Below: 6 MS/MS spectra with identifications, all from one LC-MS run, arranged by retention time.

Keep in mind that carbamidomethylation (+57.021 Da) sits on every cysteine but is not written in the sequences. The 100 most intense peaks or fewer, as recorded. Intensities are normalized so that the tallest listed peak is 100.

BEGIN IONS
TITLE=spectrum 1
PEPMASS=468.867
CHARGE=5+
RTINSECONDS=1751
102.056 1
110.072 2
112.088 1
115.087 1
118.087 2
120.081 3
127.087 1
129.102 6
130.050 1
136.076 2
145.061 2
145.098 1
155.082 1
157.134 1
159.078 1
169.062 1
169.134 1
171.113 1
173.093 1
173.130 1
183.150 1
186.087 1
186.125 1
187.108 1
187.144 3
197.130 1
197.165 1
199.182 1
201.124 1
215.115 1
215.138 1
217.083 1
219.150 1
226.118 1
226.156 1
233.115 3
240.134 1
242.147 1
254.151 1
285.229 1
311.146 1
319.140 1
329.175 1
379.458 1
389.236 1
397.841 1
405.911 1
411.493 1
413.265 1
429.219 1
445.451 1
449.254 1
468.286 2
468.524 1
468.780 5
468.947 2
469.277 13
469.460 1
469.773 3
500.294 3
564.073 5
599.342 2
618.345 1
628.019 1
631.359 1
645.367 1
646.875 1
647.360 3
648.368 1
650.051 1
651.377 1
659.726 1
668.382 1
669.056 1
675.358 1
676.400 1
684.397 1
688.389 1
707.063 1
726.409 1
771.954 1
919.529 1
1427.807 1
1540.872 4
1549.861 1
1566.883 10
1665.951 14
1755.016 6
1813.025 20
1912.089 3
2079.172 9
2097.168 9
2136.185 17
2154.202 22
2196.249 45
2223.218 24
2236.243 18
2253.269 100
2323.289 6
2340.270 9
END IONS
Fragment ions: E immonium 102.056, R-NH3 immonium 112.088, y1 118.087, F immonium 120.081, b2 145.061, int. GQ 186.087, b4^2 215.115, y2 233.115, b6-H2O^2 329.175, int. KRQ 413.265, b4 429.219, a6 647.360, a6 isotope 648.368, b6 675.358, y13-NH3 1549.861, y13 1566.883, y14 1665.951, y15 1813.025, y16 1912.089, y18 2196.249, b19 2223.218, y19-NH3 2236.243, y19 2253.269
Leading candidate: SGQRVFVVKRQNRGREPIDV, probability 0.90
Formula: C100H170N36O29 | Intensity explained: 61% | Protein: Ragulator complex protein LAMTOR4 (LAMTOR4, Q0VGL1)

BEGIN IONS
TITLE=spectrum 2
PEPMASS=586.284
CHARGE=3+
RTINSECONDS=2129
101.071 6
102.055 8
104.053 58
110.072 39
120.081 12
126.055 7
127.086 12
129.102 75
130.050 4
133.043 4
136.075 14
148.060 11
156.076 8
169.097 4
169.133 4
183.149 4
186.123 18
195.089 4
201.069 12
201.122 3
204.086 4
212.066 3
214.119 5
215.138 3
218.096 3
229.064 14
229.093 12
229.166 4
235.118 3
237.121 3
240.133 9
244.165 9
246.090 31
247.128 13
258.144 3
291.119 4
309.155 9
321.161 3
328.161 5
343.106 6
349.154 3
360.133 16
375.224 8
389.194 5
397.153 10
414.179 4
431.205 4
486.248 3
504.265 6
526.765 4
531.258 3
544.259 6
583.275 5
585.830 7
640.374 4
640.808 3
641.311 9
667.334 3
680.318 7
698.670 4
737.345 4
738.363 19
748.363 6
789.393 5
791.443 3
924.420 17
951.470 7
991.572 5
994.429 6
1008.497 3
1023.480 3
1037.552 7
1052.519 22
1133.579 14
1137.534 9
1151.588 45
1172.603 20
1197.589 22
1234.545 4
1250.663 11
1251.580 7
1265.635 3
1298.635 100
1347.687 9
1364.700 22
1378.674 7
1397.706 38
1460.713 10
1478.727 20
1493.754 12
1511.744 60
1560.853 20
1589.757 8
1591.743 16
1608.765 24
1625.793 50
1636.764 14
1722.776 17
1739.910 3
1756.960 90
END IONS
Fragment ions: E immonium 102.055, M immonium 104.053, y1-H2O 130.050, C(cam) immonium 133.043, Y immonium 136.075, y1 148.060, int. NV-CO 186.123, int. VT 201.122, int. NV 214.119, a2 218.096, b2-NH3 229.064, int. NN 229.093, int. EK-H2O 240.133, b2 246.090, y2 247.128, int. EK 258.144, int. NNV 328.161, b3-NH3 343.106, b3 360.133, y3 375.224, y4 504.265, y10-NH3^2 641.311, y5 667.334, y8 1037.552, y9 1197.589, y10 1298.635, y11 1397.706, y12 1511.744, y13-NH3 1608.765, y13 1625.793
Leading candidate: MNNVTCTRIYEKVE, probability 0.99
Formula: C73H121N21O25S2 | Intensity explained: 42% | Protein: Fatty acid-binding protein 5 (FABP5, Q01469)

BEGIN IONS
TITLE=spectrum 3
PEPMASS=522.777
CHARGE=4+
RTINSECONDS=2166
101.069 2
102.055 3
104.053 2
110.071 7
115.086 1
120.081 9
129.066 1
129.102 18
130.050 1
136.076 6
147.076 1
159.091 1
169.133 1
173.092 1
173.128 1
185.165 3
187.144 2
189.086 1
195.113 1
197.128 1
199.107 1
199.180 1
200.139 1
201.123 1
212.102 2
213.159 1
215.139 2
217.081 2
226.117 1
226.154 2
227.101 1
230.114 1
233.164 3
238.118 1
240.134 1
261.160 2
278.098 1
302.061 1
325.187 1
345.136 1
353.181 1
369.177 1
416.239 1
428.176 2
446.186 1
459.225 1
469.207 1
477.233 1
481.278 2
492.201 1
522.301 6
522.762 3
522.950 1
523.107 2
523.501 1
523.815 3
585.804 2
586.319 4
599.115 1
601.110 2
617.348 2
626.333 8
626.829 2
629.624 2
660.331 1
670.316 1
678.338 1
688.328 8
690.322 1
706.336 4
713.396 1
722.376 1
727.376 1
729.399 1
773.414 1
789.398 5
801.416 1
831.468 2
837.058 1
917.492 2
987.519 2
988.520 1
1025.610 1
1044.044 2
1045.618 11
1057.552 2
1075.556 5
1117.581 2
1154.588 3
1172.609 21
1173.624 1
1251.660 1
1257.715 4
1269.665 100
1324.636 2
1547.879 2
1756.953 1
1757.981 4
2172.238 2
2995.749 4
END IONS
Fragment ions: E immonium 102.055, H immonium 110.071, F immonium 120.081, Y immonium 136.076, int. TI-CO 187.144, int. SE-CO 189.086, int. PP 195.113, int. TI-H2O 197.128, int. AK 200.139, y2-H2O 201.123, int. QT-H2O 212.102, int. TI 215.139, int. SE 217.081, int. QT 230.114, a2 233.164, b2 261.160, int. SEQ 345.136, int. PPSA 353.181, int. SEQT 446.186, b4-H2O 459.225, b4 477.233, int. PPSAK 481.278, y6 626.333, a6 678.338, b6-H2O 688.328, b6 706.336, y7 789.398, b7-H2O 801.416, y8 917.492, y10-H2O 1057.552, y10 1075.556, y11 1172.609, y12-H2O 1251.660, y12 1269.665
Leading candidate: IFSEQTIPPSAKYGGRHTV, probability 0.90
Formula: C94H146N26O28 | Intensity explained: 62% | Protein: Isocitrate dehydrogenase [NAD] subunit gamma, mitochondrial (IDH3G, P51553)

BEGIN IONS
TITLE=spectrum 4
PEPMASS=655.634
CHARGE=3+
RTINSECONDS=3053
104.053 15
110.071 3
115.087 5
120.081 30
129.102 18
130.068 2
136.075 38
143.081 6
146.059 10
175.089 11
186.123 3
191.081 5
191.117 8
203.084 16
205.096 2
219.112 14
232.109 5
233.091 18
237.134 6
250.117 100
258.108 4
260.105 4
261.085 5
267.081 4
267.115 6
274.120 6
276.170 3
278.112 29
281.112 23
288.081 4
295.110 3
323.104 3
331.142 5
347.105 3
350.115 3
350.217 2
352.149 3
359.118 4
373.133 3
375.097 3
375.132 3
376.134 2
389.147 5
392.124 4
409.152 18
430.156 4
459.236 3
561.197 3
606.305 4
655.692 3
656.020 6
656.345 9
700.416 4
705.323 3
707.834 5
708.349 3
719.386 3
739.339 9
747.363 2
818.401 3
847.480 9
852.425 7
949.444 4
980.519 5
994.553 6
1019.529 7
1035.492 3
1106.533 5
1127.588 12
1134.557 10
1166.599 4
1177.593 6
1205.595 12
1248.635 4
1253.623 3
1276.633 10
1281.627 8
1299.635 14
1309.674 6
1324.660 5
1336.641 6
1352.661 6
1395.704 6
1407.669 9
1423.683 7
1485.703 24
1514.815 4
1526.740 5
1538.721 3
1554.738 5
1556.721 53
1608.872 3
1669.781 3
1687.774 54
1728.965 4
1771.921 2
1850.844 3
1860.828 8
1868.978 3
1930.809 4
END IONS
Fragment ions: M immonium 104.053, int. AA-CO 115.087, F immonium 120.081, Y immonium 136.075, int. AA 143.081, int. MA-CO 175.089, int. AF-CO 191.117, int. MA 203.084, int. AF 219.112, a2 250.117, int. AAD 258.108, b2-H2O 260.105, b2-NH3 261.085, int. YM-CO 267.115, int. MAA 274.120, int. FK 276.170, b2 278.112, y2 281.112, int. DGD 288.081, int. YM 295.110, int. CVA 331.142, y3 352.149, int. ADGD 359.118, int. MAAD 389.147, b3-NH3 392.124, b3 409.152, int. KCVA 459.236, y12^2 707.834, y6 739.339, y7 852.425, y8 980.519, y9 1127.588, y11-H2O 1281.627, y11 1299.635, b12-H2O 1336.641, y13 1485.703, y14-H2O 1538.721, y14 1556.721, y15 1687.774, y16 1850.844
Leading candidate: NYMAADGDFKIKCVAFD, probability 0.99
Formula: C87H129N21O27S2 | Intensity explained: 65% | Protein: Galectin-1 (LGALS1, P09382)

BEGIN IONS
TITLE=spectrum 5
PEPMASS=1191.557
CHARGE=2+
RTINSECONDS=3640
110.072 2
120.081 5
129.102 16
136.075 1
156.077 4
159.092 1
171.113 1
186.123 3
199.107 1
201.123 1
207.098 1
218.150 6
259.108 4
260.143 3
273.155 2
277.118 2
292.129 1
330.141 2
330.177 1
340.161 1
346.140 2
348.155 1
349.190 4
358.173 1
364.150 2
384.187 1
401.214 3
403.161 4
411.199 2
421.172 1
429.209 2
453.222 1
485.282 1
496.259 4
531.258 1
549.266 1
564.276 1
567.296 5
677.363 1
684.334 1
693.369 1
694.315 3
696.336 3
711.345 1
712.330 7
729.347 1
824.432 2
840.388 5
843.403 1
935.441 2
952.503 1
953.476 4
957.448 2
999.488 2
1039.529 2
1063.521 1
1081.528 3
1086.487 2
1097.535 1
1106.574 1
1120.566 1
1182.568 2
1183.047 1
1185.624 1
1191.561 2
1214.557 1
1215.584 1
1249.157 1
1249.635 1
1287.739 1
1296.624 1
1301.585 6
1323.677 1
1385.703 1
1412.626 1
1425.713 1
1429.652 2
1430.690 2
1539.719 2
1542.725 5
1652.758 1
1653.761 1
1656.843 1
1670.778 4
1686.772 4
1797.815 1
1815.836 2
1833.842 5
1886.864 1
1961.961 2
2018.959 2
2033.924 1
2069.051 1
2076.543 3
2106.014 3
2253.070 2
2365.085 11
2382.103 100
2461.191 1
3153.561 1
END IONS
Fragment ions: F immonium 120.081, Y immonium 136.075, y2-NH3 201.123, y2 218.150, b2-H2O 259.108, int. SGK 273.155, b2 277.118, int. FSG 292.129, b3-H2O 346.140, int. FEA 348.155, y3 349.190, b3 364.150, b4-H2O 403.161, b4 421.172, y4 496.259, b5-H2O 531.258, b5 549.266, y5 567.296, a6 684.334, b6-H2O 694.315, y6 696.336, b6 712.330, b7 840.388, y7 843.403, b8 953.476, y8 957.448, b9-H2O 1063.521, b9 1081.528, y9 1086.487, precursor-H2O^2 1182.568, precursor-NH3^2 1183.047, precursor^2 1191.561, y10 1214.557, b11 1296.624, y11 1301.585, y12-NH3 1412.626, y12 1429.652, b13 1539.719, y13 1542.725, y14-H2O 1652.758, y14-NH3 1653.761, y14 1670.778, b14 1686.772, b15-H2O 1797.815, b15 1815.836, y15 1833.842, b16 1886.864, y16 1961.961, y17 2018.959, b17 2033.924, y18 2106.014, y19 2253.070, precursor 2382.103
Leading candidate: [Acetyl]-SFSGKYQLQSQENFEAFMKA, probability 0.99
Formula: C107H156N26O34S | Intensity explained: 71% | Protein: Fatty acid-binding protein, liver (FABP1, P07148)

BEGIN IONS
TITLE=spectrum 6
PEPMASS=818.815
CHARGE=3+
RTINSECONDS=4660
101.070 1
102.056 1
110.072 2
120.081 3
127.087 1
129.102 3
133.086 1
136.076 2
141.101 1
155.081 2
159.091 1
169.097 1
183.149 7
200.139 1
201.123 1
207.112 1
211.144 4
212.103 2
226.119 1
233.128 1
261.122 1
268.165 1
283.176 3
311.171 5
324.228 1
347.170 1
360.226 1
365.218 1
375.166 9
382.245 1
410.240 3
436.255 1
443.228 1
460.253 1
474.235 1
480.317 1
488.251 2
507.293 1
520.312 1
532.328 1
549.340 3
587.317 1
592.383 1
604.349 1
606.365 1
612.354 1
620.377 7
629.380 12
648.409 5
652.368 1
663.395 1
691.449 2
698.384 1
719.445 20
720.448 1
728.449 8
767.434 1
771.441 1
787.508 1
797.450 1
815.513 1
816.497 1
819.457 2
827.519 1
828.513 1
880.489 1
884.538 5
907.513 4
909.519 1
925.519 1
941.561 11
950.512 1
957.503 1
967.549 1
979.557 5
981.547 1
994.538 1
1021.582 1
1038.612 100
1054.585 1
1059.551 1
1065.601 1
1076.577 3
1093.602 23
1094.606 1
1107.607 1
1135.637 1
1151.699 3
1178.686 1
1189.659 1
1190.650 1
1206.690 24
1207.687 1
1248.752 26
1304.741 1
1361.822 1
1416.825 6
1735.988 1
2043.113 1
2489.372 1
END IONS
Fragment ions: int. GP-CO 127.087, Y immonium 136.076, a2 141.101, int. GP 155.081, b2 169.097, int. PL-CO 183.149, int. PL 211.144, int. PGG 212.103, int. PAG 226.119, int. PY-CO 233.128, int. PY 261.122, int. GPL 268.165, int. PGGV 311.171, int. PLI 324.228, int. PLPG 365.218, int. PYN 375.166, int. PGGVV 410.240, int. PAGPL 436.255, int. VPYN 474.235, int. PYNL 488.251, b6 507.293, y4 532.328, int. PAGPLI 549.340, a7 592.383, y5-NH3 612.354, b7 620.377, y5 629.380, a8 691.449, int. PYNLPL 698.384, b8 719.445, b8 isotope 720.448, y6 728.449, b9 816.497, y7 827.519, y8 884.538, y17-NH3^2 909.519, y9 941.561, b10 979.557, y10-NH3 1021.582, y10 1038.612, b11-NH3 1076.577, b11 1093.602, b11 isotope 1094.606, y11 1151.699, a12 1178.686, b12-NH3 1189.659, b12 1206.690, b12 isotope 1207.687, y12 1248.752, y13 1361.822, b14 1416.825, y16 1735.988
Leading candidate: APAGPLIVPYNLPLPGGVVPRMLI, probability 0.99
Formula: C117H192N28O27S | Intensity explained: 87% | Protein: Galectin-3 (LGALS3, P17931)

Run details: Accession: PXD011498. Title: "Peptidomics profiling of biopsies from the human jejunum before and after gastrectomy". Derived from Homo sapiens. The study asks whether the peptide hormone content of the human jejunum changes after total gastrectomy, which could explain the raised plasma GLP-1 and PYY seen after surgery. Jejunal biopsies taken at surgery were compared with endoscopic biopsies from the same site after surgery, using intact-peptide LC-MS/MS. Biopsies were homogenised in 6 M guanidine HCl, proteins were precipitated with 80% acetonitrile, and peptides were cleaned by HLB micro-elution SPE, then reduced and alkylated. Nano/normal-flow LC-MS/MS ran on a Q Exactive Plus with data-dependent acquisition; peptides were identified in Peaks. Sample conditions: material: jejunum biopsy tissue; extract: peptides, guanidine HCl homogenate, acetonitrile precipitation, HLB solid phase extraction, reduced and alkylated. Peptides analyzed as is, no protease digest.